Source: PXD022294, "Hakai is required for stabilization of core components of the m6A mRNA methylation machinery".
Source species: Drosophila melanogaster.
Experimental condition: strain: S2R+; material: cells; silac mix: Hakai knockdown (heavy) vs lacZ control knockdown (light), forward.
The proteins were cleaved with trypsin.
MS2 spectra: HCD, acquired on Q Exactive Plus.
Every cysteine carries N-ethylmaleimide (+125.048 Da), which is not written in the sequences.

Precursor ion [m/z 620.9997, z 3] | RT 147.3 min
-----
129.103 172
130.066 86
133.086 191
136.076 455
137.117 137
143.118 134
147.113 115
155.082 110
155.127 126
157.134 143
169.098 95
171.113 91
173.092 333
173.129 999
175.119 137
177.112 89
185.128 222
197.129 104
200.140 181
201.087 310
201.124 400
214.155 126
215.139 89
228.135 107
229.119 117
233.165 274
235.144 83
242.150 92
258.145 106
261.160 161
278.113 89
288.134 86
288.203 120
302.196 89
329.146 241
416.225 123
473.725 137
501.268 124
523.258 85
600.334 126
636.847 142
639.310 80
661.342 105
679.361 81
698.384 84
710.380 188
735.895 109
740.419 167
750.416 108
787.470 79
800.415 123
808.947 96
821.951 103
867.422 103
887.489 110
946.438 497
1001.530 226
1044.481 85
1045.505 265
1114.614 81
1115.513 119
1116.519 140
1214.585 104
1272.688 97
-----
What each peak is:
155.127 → y1+
302.196 → y2+
740.419 → y6+
887.489 → y7+
1001.530 → y8+
501.268 → y8++
1114.614 → y9+
1272.688 → y11+
636.847 → y11++
710.380 → y12++
201.087 → b2+
329.146 → b3+
137.117 → y1-H2O+
821.951 → y14-H2O++
173.092 → a2+
Best match: AEQIFSALNFTSHIFK(+8) (confidence 99%)
Molecular formula: C81[13C]6H129N19[15N]2O24; Intensity explained: 24%; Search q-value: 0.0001; From protein: Replication protein A 70 kDa DNA-binding subunit (RPA1, Q24492); Location: 541-556; Residues the ladder does not order: A1-E2, S6-A7, T11-I14